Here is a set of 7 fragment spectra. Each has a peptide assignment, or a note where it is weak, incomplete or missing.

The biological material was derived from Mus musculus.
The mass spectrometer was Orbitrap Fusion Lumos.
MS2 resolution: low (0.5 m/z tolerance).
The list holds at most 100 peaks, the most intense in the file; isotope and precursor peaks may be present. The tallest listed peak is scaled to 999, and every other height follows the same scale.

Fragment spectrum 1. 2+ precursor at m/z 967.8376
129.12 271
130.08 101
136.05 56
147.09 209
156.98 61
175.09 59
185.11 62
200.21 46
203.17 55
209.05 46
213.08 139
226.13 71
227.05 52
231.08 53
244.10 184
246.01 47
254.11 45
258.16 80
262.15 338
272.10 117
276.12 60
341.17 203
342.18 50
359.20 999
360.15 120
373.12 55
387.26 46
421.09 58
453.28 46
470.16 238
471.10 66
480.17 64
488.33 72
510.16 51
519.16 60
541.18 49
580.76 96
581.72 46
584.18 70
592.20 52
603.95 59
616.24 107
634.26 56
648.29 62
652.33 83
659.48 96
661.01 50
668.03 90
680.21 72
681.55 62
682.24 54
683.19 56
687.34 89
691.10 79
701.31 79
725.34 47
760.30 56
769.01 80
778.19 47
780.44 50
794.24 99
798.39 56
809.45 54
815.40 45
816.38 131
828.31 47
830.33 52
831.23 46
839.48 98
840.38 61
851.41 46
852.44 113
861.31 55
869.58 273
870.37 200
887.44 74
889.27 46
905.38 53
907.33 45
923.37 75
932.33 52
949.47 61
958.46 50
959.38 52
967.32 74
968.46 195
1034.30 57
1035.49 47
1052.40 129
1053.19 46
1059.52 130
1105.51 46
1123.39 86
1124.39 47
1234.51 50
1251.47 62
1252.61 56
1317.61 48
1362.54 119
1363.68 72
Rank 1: SDSDS(ph)S(ph)HNEEAKEPDK
P(correct): 45%
Next best: SDS(ph)DSS(ph)HNEEAKEPDK - 30%; SDS(ph)DS(ph)SHNEEAKEPDK - 10%; S(ph)DSDSS(ph)HNEEAKEPDK - 5%
Same sequence; the site is what is uncertain.
From protein: GRB10-interacting GYF protein 2 (Gigyf2, Q6Y7W8)
Annotation, taking the likeliest candidate: {"129.12": "y1-18", "147.09": "y1", "175.09": "a2", "185.11": "b2-18", "203.17": "b2", "244.10": "y2-18", "262.15": "y2", "272.10": "b3-18", "341.17": "y3-18", "359.20": "y3", "360.15": "y3 isotope", "470.16": "y4-18", "488.33": "y4", "616.24": "y5", "682.24": "y11(2+)", "687.34": "y6", "778.19": "b7-98", "798.39": "y7-18", "816.38": "y7", "1059.52": "y9"}

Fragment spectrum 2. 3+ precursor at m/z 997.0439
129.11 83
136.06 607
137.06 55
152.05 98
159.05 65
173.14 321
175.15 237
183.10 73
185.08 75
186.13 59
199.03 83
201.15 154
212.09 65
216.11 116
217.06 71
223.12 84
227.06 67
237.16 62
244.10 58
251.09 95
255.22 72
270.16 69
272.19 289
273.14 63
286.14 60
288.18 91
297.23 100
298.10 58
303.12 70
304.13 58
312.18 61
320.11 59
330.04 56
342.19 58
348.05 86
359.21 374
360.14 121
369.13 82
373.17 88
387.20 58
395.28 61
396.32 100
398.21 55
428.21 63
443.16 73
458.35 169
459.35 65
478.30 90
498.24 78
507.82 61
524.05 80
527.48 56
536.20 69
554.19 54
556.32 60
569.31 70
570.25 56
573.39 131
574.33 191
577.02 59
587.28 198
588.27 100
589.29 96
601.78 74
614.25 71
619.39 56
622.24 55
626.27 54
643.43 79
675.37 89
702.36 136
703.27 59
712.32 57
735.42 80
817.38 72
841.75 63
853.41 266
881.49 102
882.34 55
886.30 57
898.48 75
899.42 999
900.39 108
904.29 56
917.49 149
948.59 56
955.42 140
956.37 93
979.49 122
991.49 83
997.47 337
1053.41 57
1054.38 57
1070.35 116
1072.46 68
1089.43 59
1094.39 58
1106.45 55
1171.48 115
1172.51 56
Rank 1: SISQSS(ph)TDS(ph)YSSAASYTDSSDDEVSPR
P(correct): 10%
Next best: SISQS(ph)STDS(ph)YSSAASYTDSSDDEVSPR - 10%; SISQS(ph)S(ph)TDSYSSAASYTDSSDDEVSPR - 10%; SISQSS(ph)T(ph)DSYSSAASYTDSSDDEVSPR - 5%
Same sequence; the site is what is uncertain.
Annotation, taking the likeliest candidate: {"136.06": "imm Y", "173.14": "a2", "175.15": "y1", "183.10": "b2-18", "201.15": "b2", "270.16": "b3-18", "272.19": "y2", "288.18": "b3", "342.19": "y3-17", "359.21": "y3", "360.14": "y3 isotope", "398.21": "b4-18", "458.35": "y4", "459.35": "y4 isotope", "569.31": "y5-18", "587.28": "y5", "588.27": "y5 isotope", "702.36": "y6", "703.27": "y6 isotope", "817.38": "y7", "886.30": "b8", "955.42": "b9-98", "956.37": "b9-98 isotope", "991.49": "y9", "1053.41": "b9", "1089.43": "y10-17", "1106.45": "y10"}

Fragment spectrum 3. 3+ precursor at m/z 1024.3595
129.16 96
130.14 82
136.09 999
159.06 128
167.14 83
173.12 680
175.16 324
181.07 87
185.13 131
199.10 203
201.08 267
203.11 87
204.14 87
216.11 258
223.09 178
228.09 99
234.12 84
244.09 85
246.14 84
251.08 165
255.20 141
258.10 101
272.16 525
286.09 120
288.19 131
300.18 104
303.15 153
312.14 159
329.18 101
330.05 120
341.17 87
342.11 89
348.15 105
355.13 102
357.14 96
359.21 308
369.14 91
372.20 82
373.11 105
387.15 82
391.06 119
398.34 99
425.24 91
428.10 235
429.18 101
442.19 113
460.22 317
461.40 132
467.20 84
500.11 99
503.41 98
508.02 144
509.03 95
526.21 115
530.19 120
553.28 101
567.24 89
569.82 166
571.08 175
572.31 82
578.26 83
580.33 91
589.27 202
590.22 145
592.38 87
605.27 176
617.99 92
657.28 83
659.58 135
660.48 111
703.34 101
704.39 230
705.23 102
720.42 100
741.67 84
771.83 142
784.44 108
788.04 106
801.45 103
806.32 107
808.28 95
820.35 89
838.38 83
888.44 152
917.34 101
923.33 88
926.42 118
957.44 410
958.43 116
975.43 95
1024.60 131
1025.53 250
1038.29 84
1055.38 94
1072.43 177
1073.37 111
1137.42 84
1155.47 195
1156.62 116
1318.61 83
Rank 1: no confident match

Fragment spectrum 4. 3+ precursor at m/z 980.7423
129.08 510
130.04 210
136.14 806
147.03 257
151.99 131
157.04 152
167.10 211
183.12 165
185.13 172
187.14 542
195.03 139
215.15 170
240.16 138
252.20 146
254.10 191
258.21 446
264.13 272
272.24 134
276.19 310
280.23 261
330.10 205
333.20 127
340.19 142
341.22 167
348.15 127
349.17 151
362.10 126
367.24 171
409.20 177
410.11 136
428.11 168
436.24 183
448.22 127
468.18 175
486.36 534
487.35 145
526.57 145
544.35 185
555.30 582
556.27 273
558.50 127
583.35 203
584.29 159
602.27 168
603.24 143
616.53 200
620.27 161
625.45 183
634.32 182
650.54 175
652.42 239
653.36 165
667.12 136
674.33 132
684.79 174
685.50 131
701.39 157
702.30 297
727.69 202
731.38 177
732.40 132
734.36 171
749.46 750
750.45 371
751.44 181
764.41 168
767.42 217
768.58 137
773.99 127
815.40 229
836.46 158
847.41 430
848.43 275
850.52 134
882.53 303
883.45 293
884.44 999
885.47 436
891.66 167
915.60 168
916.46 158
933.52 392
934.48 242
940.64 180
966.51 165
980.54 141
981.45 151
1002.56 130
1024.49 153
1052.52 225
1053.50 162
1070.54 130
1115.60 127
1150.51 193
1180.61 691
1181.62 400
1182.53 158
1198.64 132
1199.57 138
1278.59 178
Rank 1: DVSDERLS(ph)PAKS(ph)PSLS(ph)PSPPS(ph)PIEK
P(correct): 30%
Next best: DVSDERLSPAKS(ph)PSLS(ph)PS(ph)PPS(ph)PIEK - 25%; DVSDERLS(ph)PAKSPS(ph)LS(ph)PSPPS(ph)PIEK - 10%; DVSDERLS(ph)PAKS(ph)PSLSPS(ph)PPS(ph)PIEK - 10%
Same sequence; the site is what is uncertain.
Annotation, taking the likeliest candidate: {"129.08": "y1-18", "147.03": "y1", "187.14": "a2", "215.15": "b2", "258.21": "y2-18", "276.19": "y2", "486.36": "y4", "487.35": "y4 isotope", "555.30": "y5-98", "556.27": "y5-98 isotope", "652.42": "y6-98", "653.36": "y5", "674.33": "b12-98(2+) or a6", "702.30": "b6", "749.46": "y7-98", "815.40": "b7 or b14(2+)", "836.46": "y8-98", "847.41": "y7", "848.43": "y7 isotope", "882.53": "y16-98(2+)", "884.44": "b8-98", "885.47": "b8-98 isotope", "933.52": "y9-98", "934.48": "y8", "1052.52": "b10-98", "1053.50": "b10-98 isotope", "1150.51": "b10", "1180.61": "b11-98", "1181.62": "b11-98 isotope", "1278.59": "b11"}

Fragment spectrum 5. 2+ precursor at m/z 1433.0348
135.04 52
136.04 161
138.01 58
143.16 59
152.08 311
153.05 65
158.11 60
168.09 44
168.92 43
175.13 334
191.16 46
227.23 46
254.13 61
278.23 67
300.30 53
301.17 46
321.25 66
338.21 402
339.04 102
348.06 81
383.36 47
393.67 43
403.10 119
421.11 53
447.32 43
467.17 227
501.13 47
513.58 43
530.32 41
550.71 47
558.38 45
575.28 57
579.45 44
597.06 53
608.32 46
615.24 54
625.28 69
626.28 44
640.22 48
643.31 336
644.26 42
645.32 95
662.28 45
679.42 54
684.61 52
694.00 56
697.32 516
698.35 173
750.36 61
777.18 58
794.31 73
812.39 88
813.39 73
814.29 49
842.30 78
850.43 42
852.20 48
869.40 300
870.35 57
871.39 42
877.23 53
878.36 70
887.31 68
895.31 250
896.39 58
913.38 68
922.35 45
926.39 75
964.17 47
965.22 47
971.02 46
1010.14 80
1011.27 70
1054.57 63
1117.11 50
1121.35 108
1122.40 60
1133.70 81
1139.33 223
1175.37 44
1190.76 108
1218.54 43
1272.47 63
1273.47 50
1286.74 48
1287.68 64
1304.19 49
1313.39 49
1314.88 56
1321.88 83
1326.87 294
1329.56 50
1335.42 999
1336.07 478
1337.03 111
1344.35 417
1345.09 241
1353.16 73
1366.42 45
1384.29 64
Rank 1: GLMAGGRPEGQY(ph)S(ph)EDEDTDTEEYR
P(correct): 55%
Next best: GLMAGGRPEGQYS(ph)EDEDT(ph)DTEEYR - 35%; GLMAGGRPEGQY(ph)SEDEDT(ph)DTEEYR - 5%
Same sequence; the site is what is uncertain.
From protein: Chaperone Ric-8A (Ric8a, Q3TIR3)
Annotation, taking the likeliest candidate: {"136.04": "imm Y", "143.16": "a2", "158.11": "y1-17", "175.13": "y1", "321.25": "y2-17", "338.21": "y2", "467.17": "y3", "625.28": "b7-18", "643.31": "b7", "644.26": "b7 isotope", "697.32": "y5", "698.35": "y5 isotope", "794.31": "y6-18", "812.39": "y6", "869.40": "b9", "895.31": "y7-18", "913.38": "y7", "926.39": "b10", "1054.57": "b11", "1272.47": "y10", "1273.47": "y10 isotope"}

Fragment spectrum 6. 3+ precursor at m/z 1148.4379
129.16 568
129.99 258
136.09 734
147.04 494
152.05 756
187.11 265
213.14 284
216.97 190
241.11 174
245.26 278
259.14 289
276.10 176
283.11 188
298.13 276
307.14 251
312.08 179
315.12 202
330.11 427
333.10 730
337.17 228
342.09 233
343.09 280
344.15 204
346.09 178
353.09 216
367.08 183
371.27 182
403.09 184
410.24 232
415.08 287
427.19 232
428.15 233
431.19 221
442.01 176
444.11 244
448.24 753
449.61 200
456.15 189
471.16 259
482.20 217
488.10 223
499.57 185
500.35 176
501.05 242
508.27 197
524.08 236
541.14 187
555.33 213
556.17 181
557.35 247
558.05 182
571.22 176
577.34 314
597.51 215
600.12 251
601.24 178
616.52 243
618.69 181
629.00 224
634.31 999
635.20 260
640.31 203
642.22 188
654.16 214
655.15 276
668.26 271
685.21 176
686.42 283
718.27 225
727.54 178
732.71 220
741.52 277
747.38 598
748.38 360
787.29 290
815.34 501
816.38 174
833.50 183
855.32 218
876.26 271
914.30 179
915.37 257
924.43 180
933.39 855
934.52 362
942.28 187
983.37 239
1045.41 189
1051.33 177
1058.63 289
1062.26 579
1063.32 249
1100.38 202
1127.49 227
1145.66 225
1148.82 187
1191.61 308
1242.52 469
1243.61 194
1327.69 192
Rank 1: KLEEGEEVSGSDIS(ph)GS(ph)EEDDEEGELGEDGEK
P(correct): 25%
Next best: KLEEGEEVSGS(ph)DIS(ph)GSEEDDEEGELGEDGEK - 20%; KLEEGEEVSGS(ph)DISGS(ph)EEDDEEGELGEDGEK - 15%; KLEEGEEVS(ph)GSDIS(ph)GSEEDDEEGELGEDGEK - 15%
Same sequence; the site is what is uncertain.
Annotation, taking the likeliest candidate: {"129.16": "y1-18", "147.04": "y1", "259.14": "y2-17", "276.10": "y2", "333.10": "y3", "371.27": "b3", "431.19": "y4-17", "448.24": "y4", "482.20": "b4-18", "557.35": "b5", "577.34": "y5", "634.31": "y6", "635.20": "y6 isotope", "668.26": "b6-18", "686.42": "b6", "747.38": "y7", "748.38": "y7 isotope", "815.34": "b7", "816.38": "b7 isotope", "876.26": "y8", "933.39": "y9", "934.52": "y9 isotope", "1058.63": "b10", "1062.26": "y10", "1063.32": "y10 isotope", "1145.66": "b11", "1191.61": "y11 or b21(2+)", "1242.52": "b12-18", "1243.61": "b12-18 isotope"}

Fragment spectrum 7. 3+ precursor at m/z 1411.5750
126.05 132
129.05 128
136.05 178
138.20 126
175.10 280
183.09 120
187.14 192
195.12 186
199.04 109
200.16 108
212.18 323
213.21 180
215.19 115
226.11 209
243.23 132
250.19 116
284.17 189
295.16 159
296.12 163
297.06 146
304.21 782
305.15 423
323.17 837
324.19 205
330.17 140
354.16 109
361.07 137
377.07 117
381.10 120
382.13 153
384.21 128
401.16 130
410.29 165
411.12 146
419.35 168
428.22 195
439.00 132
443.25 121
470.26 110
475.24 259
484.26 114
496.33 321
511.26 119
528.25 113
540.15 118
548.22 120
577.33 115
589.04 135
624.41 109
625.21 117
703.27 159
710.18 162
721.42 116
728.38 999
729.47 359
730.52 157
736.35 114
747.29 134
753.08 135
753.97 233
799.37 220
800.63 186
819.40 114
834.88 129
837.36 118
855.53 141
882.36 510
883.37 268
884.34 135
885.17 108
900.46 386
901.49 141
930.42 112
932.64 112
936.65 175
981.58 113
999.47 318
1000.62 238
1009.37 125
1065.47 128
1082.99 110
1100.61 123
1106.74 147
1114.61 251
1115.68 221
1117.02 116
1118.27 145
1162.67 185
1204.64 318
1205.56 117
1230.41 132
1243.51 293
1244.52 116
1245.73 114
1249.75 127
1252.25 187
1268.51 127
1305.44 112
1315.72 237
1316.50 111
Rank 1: unknown